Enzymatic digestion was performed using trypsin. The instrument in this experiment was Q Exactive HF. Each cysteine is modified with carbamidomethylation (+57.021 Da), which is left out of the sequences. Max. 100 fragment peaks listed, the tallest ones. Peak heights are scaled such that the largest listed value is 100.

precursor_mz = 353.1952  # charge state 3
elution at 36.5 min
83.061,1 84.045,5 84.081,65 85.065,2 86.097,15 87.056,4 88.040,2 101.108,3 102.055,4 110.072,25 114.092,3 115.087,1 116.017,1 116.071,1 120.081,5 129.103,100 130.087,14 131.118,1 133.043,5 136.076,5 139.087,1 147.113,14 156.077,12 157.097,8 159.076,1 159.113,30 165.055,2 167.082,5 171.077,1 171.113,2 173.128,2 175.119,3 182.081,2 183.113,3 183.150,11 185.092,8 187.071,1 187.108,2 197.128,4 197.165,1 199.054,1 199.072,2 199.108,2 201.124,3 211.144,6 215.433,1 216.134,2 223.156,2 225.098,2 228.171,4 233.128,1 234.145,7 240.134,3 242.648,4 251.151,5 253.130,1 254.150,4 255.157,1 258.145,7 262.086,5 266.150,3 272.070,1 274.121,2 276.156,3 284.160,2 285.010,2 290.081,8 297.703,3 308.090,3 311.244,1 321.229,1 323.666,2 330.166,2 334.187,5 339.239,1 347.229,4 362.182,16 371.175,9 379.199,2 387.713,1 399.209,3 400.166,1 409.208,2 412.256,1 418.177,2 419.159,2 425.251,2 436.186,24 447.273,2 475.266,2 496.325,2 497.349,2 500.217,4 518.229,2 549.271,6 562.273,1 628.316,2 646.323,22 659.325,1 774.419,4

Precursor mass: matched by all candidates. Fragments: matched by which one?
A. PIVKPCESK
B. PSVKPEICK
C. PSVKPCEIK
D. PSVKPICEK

PSVKPICEK, choice D.

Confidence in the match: 0.99
Ions assigned: 129.103 = y1-18, 84.081 = Imm-K-17, 436.186 = y3, 646.323 = y5, 86.097 = Imm-L/I, 147.113 = y1, 130.087 = y1-17, 371.175 = internal PIC, 185.092 = b2, 157.097 = a2, 258.145 = y2-18, 549.271 = y4, 167.082 = b2-18, 133.043 = Imm-C(cam), 84.045 = Imm-E-18, 102.055 = Imm-E, 774.419 = y6, 500.217 = internal PICE, 276.156 = y2, 266.150 = b3-18, 101.108 = Imm-K, 418.177 = y3-18, 419.159 = y3-17, 323.666 = y5^2, 628.316 = y5-18, 284.160 = b3, 379.199 = y6-17^2, 387.713 = y6^2, 412.256 = b4, 339.239 = internal KPI, 255.157 = b5^2